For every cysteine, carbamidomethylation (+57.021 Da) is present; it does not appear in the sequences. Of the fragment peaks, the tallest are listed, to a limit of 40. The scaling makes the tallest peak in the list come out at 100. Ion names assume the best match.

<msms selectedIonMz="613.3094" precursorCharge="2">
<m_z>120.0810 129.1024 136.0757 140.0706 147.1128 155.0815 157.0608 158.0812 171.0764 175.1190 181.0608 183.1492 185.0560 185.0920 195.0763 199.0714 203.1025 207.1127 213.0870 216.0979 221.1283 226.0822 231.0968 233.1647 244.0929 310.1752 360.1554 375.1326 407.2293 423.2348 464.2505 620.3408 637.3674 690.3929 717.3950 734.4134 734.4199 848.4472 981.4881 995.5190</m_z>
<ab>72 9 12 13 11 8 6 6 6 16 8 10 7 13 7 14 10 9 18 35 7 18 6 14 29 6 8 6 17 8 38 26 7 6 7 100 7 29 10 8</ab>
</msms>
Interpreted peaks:
y1	147.1128
y2	310.1752
y3	407.2293
y4	464.2505
y6	620.3408
y8	848.4472
y9	995.5190
b2	231.0968
y1-H2O	129.1024
b2-H2O	213.0870
b3-H2O	360.1554
a2	203.1025
internal GP	155.0815
immonium F	120.0810
immonium Y	136.0757
Shortlist:
1. ETFIDGVGPYK (secure)
PTMs: none; Elemental formula: C57H84N12O18; Error: +1.3 ppm; Intensity explained: 43%; Bonds covered: 7 of 10; Residues whose order the peaks leave open: E1-T2, I4-D5, G6-V7

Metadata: The study covers Spodoptera frugiperda and Trichoplusia ni. The digesting enzyme was trypsin. Fragment m/z values are singly charged equivalents where a charge could be assigned, and as recorded otherwise.